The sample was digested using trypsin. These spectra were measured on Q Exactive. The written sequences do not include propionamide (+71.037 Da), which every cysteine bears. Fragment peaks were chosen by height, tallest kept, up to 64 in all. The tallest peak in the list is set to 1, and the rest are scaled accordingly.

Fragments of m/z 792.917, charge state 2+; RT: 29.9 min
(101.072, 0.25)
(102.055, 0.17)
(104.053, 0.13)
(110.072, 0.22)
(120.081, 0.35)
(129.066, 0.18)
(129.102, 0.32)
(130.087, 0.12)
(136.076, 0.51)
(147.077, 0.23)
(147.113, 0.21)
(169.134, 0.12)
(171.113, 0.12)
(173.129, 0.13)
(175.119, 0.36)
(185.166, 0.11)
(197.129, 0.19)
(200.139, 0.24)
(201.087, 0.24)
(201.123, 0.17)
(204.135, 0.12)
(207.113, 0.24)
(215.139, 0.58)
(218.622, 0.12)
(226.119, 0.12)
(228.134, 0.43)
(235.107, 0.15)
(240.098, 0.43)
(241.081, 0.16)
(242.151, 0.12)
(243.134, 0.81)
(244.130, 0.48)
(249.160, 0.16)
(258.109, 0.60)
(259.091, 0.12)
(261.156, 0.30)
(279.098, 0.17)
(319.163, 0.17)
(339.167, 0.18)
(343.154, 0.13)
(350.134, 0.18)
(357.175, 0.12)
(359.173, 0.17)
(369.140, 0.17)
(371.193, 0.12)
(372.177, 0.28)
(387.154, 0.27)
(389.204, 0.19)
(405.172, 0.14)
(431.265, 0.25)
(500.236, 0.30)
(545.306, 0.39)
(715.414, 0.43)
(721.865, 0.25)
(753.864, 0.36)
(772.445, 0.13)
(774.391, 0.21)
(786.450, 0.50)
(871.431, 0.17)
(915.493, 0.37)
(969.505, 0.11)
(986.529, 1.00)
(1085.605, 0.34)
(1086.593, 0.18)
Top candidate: LEEQVAEAGINGLNK
Conf.: near certain
Modified residues: none
Elemental formula: C67H113N19O25
Calculated monoisotopic mass: 1583.8155 Da
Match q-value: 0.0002
Measured neutral mass: 1583.819 Da
Stretches of unproven order: L1-E2, G9-I10, G12-L13
Identified fragments:
101.072 → Q immonium
102.055 → E immonium
129.102 → y1-H2O
130.087 → y1-NH3
147.113 → y1
215.139 → a2
240.098 → EAG-H2O internal
242.151 → AGI internal
243.134 → b2
244.130 → y2-NH3
258.109 → EAG internal
261.156 → y2
339.167 → EQV-H2O internal
357.175 → EQV internal
369.140 → EEQ-H2O internal
371.193 → VAEA internal
372.177 → b3
387.154 → EEQ internal
431.265 → y4
500.236 → b4
545.306 → y5
715.414 → y7
786.450 → y8
915.493 → y9
969.505 → y10-NH3
986.529 → y10
1085.605 → y11